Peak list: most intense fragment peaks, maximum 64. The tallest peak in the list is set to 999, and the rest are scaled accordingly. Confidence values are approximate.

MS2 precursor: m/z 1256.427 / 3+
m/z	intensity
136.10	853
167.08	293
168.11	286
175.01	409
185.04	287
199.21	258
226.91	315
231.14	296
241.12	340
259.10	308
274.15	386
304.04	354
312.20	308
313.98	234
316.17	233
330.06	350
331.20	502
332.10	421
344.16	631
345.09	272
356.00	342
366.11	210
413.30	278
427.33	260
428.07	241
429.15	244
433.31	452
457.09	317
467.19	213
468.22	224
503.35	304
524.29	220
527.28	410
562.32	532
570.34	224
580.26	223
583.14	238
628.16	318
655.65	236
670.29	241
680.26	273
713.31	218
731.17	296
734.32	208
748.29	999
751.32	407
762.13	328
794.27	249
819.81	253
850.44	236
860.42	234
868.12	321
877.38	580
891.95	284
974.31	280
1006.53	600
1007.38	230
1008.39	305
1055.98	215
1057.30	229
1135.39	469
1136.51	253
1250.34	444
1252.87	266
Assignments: none made
Plausible peptides: no reliable match
Observed mass: 3766.259 Da

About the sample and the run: Species sampled: Mus musculus. Mass spectrometer: Orbitrap Fusion Lumos. Fragment m/z values are accurate only to about 0.5.